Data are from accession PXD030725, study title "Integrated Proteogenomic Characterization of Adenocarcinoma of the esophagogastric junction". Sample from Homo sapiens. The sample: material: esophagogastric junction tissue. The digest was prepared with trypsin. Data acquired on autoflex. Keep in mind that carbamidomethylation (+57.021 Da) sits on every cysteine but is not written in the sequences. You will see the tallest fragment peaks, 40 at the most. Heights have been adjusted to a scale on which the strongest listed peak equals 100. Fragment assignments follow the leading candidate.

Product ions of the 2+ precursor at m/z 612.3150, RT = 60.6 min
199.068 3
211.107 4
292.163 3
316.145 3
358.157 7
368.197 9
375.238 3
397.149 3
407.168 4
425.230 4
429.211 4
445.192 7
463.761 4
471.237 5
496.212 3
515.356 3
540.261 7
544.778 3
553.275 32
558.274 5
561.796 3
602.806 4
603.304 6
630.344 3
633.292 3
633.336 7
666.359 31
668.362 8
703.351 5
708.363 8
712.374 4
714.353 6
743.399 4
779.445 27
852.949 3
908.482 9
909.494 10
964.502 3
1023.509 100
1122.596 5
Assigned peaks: y4 at 553.275, y5 +L at 666.359, y6 +L at 779.445, y7 +E at 908.482, y8 +D at 1023.509, y9 +V at 1122.596, y9++ at 561.796, b3 +TVD at 316.145, b4 +E at 445.192, b5 +L at 558.274, y2-H2O at 292.163, b5-H2O at 540.261, precursor-H2O++ at 603.304, DEL internal at 358.157, WGY internal at 407.168
Peptide candidates:
#1 TVDELLWGYK - 0.99
Calculated monoisotopic mass: 1222.6234 Da; Error: -6.5 ppm; Intensity explained: 68%; Protein match: Lysosome membrane protein 2 (SCARB2, Q14108)